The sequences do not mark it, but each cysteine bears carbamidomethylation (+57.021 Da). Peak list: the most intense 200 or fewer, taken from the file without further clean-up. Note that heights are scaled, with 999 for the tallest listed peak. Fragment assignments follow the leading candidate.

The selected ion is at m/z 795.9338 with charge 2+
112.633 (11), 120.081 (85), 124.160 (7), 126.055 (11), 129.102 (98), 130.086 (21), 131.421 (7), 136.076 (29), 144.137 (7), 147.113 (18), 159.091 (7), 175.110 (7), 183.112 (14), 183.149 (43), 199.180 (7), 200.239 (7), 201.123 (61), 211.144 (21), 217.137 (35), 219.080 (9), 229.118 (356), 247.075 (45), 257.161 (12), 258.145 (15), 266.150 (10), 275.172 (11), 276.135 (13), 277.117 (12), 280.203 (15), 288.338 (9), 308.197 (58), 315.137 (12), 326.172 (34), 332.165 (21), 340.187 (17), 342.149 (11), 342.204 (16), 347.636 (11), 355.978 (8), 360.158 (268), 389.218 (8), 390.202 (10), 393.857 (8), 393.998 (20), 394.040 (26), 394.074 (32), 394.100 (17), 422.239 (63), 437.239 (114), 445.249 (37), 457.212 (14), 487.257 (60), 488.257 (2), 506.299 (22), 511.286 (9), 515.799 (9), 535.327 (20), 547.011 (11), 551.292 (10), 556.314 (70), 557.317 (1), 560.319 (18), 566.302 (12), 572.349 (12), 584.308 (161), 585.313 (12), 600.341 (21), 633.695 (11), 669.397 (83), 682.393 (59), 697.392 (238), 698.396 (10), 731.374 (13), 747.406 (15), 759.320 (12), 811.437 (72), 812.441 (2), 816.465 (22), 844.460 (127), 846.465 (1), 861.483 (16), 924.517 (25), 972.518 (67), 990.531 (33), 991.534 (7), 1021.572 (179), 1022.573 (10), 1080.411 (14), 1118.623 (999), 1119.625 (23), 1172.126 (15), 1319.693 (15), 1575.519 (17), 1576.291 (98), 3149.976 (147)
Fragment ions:
120.081: imm F
129.102: y1-H2O
130.086: y1-NH3
147.113: y1
183.149: int. LP-CO
201.123: a2
211.144: int. LP
219.080: int. DM-CO
229.118: b2
247.075: int. DM
257.161: y2-H2O
258.145: y2-NH3
275.172: y2
276.135: int. FQ
277.117: int. EF
308.197: int. LPP
332.165: a3
340.187: int. PIE
342.149: b3-H2O
360.158: b3
389.218: int. IFQ
390.202: int. IEF
422.239: y3
437.239: int. PPIE
457.212: int. DMLP
487.257: int. PIEF
488.257: int. PIEF M+1
511.286: y8²⁺
535.327: y4
584.308: int. PPIEF
585.313: int. PPIEF M+1
600.341: int. PIEFI
682.393: y5
697.392: int. PPIEFI
698.396: int. PPIEFI M+1
747.406: int. PIEFIF
811.437: y6
812.441: y6 M+1
924.517: y7
1021.572: y8
1022.573: y8 M+1
1118.623: y9
1119.625: y9 M+1
Best match: IDMLPPIEFIFQK (firm, 99%)
Calculated mass: 1589.8527 Da | Explained intensity: 72% | Residues whose order the peaks leave open: I1-D2

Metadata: The sample was obtained from Schistosoma mansoni. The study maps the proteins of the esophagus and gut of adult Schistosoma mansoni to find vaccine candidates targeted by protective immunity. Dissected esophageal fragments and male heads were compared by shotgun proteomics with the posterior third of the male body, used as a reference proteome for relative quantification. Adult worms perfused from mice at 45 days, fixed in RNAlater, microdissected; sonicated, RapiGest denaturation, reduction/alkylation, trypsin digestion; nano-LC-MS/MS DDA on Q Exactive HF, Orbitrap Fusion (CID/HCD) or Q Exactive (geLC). Recorded for this sample: material: esophageal fragment; time: adult, 45 days after mouse infection. The protease here was trypsin.